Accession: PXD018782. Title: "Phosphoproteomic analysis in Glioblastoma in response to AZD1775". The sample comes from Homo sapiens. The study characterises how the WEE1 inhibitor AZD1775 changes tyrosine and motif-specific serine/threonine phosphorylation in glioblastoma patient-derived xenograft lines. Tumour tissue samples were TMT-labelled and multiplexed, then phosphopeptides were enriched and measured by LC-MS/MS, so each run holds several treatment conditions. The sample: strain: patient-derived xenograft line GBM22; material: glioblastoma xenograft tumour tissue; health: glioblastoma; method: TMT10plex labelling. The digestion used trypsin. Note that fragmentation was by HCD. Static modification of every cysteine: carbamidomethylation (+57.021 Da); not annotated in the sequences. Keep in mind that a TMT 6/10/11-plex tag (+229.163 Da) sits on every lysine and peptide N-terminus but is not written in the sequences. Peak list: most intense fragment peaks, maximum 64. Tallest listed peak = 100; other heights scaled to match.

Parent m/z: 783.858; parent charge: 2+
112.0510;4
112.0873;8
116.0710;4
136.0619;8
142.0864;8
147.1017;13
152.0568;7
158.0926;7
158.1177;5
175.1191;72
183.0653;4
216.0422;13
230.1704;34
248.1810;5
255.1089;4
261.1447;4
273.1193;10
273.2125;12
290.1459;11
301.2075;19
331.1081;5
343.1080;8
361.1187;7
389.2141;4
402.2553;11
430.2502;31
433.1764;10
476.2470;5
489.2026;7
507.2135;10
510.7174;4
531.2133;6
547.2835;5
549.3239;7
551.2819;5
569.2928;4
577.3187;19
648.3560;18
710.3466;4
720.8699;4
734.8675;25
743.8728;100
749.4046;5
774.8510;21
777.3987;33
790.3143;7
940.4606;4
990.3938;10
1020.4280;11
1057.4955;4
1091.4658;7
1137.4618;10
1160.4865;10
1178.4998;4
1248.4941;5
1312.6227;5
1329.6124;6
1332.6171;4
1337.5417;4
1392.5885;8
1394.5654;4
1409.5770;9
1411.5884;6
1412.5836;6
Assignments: 175.1191 = y1, 290.1459 = y2, 389.2141 = y3, 476.2470 = y4, 547.2835 = y5, 790.3143 = y6, 990.3938 = y8, 1137.4618 = y9, 301.2075 = b1, 430.2502 = b2, 577.3187 = b3, 648.3560 = b4, 777.3987 = b5, 1020.4280 = b6, 1091.4658 = b7, 1178.4998 = b8, 1392.5885 = b10, 158.0926 = y1-NH3, 273.1193 = y2-NH3, 1248.4941 = y10-H2O, 1160.4865 = b8-H2O, 273.2125 = a1, 402.2553 = a2, 549.3239 = a3, 749.4046 = a5, 734.8675 = precursor-H3PO4^2, 774.8510 = precursor-H2O^2, 112.0873 = imm. R-NH3, 216.0422 = imm. Y(ph), 230.1704 = cleaved tag
Suggested sequence: AEFAEY[+79.9663]ASVDR
Match probability: 0.99
Mods: phosphorylation on Y6
Theoretical neutral mass: 1565.6966 Da
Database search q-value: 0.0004
Protein's organism: Homo sapiens